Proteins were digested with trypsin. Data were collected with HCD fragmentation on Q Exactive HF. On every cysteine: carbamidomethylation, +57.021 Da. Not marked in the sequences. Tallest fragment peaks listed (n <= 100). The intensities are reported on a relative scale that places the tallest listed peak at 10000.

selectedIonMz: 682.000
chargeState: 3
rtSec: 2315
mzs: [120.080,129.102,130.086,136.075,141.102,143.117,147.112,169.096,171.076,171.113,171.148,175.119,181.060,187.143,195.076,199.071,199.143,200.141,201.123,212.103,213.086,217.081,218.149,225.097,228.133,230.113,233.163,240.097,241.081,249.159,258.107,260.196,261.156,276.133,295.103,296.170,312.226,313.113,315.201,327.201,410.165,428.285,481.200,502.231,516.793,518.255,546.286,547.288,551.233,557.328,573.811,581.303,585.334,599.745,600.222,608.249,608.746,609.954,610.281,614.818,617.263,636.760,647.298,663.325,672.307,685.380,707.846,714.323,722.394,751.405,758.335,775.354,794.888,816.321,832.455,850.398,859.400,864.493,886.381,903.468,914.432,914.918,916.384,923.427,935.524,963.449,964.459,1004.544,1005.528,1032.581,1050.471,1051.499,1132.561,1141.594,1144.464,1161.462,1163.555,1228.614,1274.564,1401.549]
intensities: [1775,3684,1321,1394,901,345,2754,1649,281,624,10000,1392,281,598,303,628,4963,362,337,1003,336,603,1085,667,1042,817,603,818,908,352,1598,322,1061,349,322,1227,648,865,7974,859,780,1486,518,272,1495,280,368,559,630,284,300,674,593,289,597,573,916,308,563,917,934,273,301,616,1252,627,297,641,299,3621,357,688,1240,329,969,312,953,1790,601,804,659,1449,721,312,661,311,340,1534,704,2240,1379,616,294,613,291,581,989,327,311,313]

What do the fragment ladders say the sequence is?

Neutral mass 2042.978 Da (precursor m/z 682.000, 3+).

y series (read from the C-terminus; start 19.018, water plus a proton):
y1 147.112: +128.094 = K
y2 218.149: +71.037 = A
y3 315.201: +97.052 = P
y4 428.285: +113.084 = L/I
y5 557.328: +129.043 = E
y6 685.380: +128.052 = Q
y7 832.455: +147.075 = F
y9 1004.544: +172.089 = perhaps A + T (order unknown)
y10 1141.594: +137.050 = H
y11 1228.614: +87.020 = S
Last y ion to MH+: 815.37 = residues left unassigned

The b ladder begins at 1.007 (a proton) and is read from the N-terminus:
b2 199.143: +198.136 = tentatively V + V
b3 327.201: +128.058 = Q

Joining the ladders at b 327.201 and y 1228.614: 489.18 = residues left unassigned

These steps get as far as {198.136}Q{489.18}SH{172.089}FQELPAK, leaving the gaps open. Leu and Ile weigh the same, so both are written L.

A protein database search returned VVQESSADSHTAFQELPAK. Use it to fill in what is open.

198.136 Da is VV, whose residues add up to 198.137.
489.18 Da is ESSAD, whose residues add up to 489.171.
172.089 Da is TA, whose residues add up to 172.085.
The whole peptide comes to 2042.991 Da, against 2042.978 measured.

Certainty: confident, 99%
Peak assignments: {"147.112": "y1", "218.149": "y2", "315.201": "y3", "428.285": "y4", "557.328": "y5", "685.380": "y6", "832.455": "y7", "1004.544": "y9", "1141.594": "y10", "1228.614": "y11", "614.818": "y11^2", "707.846": "y13^2", "794.888": "y15^2", "859.400": "y16^2", "923.427": "y17^2", "199.143": "b2", "327.201": "b3", "129.102": "y1-H2O", "130.086": "y1-NH3", "201.123": "y2-NH3", "663.325": "y12-H2O^2", "850.398": "y16-H2O^2", "914.432": "y17-H2O^2", "914.918": "y17-NH3^2", "964.459": "y18-NH3^2", "886.381": "b9-NH3", "171.148": "a2", "141.102": "internal PA-CO", "169.096": "internal PA", "199.071": "internal ES-H2O", "217.081": "internal ES", "225.097": "internal SH", "228.133": "internal VQ", "230.113": "internal QE-CO", "240.097": "internal QE-H2O", "258.107": "internal QE", "276.133": "internal FQ", "518.255": "internal FQEL", "120.080": "F immonium"}